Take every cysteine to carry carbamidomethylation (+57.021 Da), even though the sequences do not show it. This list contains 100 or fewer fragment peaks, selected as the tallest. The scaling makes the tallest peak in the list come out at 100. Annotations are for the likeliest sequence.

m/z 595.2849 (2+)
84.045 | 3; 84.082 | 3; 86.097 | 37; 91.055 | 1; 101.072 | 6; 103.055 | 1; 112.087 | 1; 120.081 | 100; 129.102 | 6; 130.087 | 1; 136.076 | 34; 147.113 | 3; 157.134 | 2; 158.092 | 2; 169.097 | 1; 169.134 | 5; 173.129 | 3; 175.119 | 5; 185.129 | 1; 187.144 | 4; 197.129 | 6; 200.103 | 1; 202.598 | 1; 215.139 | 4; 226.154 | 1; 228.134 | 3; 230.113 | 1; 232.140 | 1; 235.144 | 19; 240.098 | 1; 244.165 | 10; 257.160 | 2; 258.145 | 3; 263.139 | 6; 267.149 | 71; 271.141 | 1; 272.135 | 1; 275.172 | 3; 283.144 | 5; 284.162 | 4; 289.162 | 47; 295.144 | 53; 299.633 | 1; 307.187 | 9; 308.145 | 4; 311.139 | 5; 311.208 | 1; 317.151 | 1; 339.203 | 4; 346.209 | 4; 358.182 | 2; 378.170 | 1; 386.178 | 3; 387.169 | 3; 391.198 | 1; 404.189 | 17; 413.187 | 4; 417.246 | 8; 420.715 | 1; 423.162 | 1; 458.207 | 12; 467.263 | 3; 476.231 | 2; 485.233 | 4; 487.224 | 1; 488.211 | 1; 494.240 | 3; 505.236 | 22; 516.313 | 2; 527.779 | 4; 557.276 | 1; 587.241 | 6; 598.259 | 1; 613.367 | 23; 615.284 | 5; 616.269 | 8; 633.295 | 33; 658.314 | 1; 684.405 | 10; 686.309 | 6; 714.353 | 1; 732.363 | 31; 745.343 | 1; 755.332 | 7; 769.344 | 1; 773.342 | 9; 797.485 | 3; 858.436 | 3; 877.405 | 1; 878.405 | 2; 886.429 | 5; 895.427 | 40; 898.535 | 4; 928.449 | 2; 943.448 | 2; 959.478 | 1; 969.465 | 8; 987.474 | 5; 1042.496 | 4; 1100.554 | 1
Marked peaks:
175.119  y(1) +R
232.140  y(2) +G
289.162  y(3) +G
404.189  y(4) +D
505.236  y(5) +T
633.295  y(6) +Q
317.151  y(6) 2+
732.363  y(7) +V
895.427  y(8) +Y
1042.496  y(9) +F
295.144  b(2) +FF
458.207  b(3) +Y
557.276  b(4) +V
158.092  y(1)-NH3
272.135  y(3)-NH3
386.178  y(4)-H2O
487.224  y(5)-H2O
488.211  y(5)-NH3
615.284  y(6)-H2O
616.269  y(6)-NH3
308.145  y(6)-H2O 2+
714.353  y(7)-H2O
878.405  y(8)-NH3
267.149  a(2)
228.134  internal VQ
230.113  internal QT
235.144  internal YV-CO
263.139  internal YV
283.144  internal FY-CO
311.139  internal FY
391.198  internal YVQ
84.045  immonium Q-NH3
101.072  immonium Q
112.087  immonium R-NH3
120.081  immonium F
136.076  immonium Y
Top candidate: FFYVQTDGGR (99%)
Precursor mass error: -0.9 ppm | Share of listed intensity explained: 68% | Backbone bonds with an ion: 9 of 9 | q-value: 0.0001 | Protein match: Uncharacterized protein (MXAN_4860, Q1D2V4) | Species: Myxococcus xanthus
Apparently also in the isolation window: ERDGEVSLTLAPVAAQK (3+), giving y(1) 147.113, y(2) 275.172, y(3) 346.209, y(4) 417.246, y(5) 516.313, b(5) 587.241, y(6) 613.367, y(7) 684.405, b(6) 686.309, b(7) 773.342, y(8) 797.485, b(8) 886.429, y(9) 898.535, b(9) 987.474, b(10) 1100.554

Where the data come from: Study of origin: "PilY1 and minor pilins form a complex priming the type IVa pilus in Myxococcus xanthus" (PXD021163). In terms of species, the sample is from Myxococcus xanthus DK 1622. Experimental condition: strain: DK1622 derivative. The protease here was trypsin. Recorded on Q Exactive.